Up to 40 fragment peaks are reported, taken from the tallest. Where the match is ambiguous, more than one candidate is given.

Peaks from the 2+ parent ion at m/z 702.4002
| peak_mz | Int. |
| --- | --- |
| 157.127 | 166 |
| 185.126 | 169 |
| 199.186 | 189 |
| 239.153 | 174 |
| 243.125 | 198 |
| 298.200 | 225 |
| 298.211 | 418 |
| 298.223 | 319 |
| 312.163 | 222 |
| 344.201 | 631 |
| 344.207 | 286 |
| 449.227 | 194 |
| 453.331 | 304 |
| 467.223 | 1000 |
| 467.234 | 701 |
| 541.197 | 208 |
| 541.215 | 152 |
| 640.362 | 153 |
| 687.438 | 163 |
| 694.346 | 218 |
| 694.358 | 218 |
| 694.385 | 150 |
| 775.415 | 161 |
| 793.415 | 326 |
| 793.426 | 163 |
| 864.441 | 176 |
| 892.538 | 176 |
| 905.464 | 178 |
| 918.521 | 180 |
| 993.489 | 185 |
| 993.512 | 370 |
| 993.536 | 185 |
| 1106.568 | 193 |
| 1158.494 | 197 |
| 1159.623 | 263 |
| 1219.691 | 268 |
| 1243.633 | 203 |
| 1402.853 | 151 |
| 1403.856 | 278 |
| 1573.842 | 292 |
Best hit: AIILEAVNLPVDH (99%)
Mods: none | Molecular formula: C64H106N16O19 | Calculated monoisotopic mass: 1402.7820 Da | Share of listed intensity explained: 32% | Bond coverage: 7 of 12 | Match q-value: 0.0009 | Protein: Neutral amino acid transporter B(0) (SLC1A5, Q15758) | Location: 440-452 | Taxon: Homo sapiens
Peak annotations: 467.22 y4+ | 298.21 b3+ | 793.42 y7+ | 1219.69 y11+ | 694.35 y6+ | 1106.57 y10+ | 993.49 y9+ | 864.44 y8+ | 185.13 b2+ | 157.13 a2+ | 775.42 y7-H2O+

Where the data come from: Sample source (organism): Homo sapiens. Sample conditions: run type: fraction series; strain: IHW09063; material: HLA-homozygous B lymphoblastoid cells; medium: RPMI with 15% fetal bovine serum and sodium pyruvate; extract: HLA-DQ-bound peptides (SPVL3 antibody affinity eluate); fraction: RP-HPLC fraction 23. Measurement was carried out with no protease digestion. The spectra were recorded on TripleTOF 5600.